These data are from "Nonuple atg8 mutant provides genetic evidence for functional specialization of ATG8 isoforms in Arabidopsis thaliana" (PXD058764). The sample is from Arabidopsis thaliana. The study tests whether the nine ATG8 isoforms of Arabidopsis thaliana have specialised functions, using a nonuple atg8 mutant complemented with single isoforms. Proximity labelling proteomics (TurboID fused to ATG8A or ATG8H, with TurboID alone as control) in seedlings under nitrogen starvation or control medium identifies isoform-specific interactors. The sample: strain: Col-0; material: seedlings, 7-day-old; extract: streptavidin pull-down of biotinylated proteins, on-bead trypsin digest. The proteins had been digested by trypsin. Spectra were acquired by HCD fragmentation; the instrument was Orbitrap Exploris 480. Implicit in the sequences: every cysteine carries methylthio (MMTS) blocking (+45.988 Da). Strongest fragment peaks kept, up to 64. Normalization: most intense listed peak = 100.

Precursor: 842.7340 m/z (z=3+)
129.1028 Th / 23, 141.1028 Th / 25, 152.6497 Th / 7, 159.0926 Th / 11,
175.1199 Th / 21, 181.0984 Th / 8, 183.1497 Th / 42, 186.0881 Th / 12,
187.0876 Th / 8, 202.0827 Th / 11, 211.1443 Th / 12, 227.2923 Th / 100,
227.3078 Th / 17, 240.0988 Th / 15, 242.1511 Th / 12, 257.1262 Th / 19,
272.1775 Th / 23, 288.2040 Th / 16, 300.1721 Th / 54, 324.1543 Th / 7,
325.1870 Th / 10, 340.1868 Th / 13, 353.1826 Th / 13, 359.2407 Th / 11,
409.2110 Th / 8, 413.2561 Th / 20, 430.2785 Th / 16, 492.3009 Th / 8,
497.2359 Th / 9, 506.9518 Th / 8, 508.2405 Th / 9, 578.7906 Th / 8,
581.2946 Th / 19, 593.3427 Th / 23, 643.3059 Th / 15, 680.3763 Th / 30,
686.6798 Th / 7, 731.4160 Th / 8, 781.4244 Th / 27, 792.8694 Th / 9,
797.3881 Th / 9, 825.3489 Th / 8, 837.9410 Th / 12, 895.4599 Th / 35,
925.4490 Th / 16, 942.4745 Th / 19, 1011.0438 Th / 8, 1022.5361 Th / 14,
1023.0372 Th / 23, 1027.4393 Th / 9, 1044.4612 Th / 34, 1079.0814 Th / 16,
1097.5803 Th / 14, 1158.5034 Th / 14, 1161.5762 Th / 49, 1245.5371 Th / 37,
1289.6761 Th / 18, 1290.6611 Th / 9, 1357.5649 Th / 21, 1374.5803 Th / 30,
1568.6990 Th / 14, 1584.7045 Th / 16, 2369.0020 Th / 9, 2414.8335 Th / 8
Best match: LWLANSEQPIESNCNTSYAALR - near certain
Chemical formula: C108H168N30O36S2
Calculated mass: 2525.1679 Da
Neutral mass: 2525.180 Da
Peak labels:
| m/z | ion |
|---|---|
| 159.0926 | immonium W |
| 175.1199 | y1 |
| 183.1497 | int PI-28 |
| 186.0881 | int AN |
| 202.0827 | int NS |
| 211.1443 | int PI |
| 272.1775 | a2 |
| 288.2040 | y2 |
| 300.1721 | b2 |
| 340.1868 | int PIE |
| 359.2407 | y3 |
| 413.2561 | b3 |
| 430.2785 | y4 |
| 593.3427 | y5 |
| 680.3763 | y6 |
| 781.4244 | y7 |
| 792.8694 | y14^2 |
| 797.3881 | b7-17 |
| 895.4599 | y8 |
| 925.4490 | b8-17 |
| 942.4745 | b8 |
| 1027.4393 | y9-17 |
| 1044.4612 | y9 |
| 1158.5034 | y10 |
| 1245.5371 | y11 |
| 1357.5649 | y12-17 |
| 1374.5803 | y12 |
| 1584.7045 | y14 |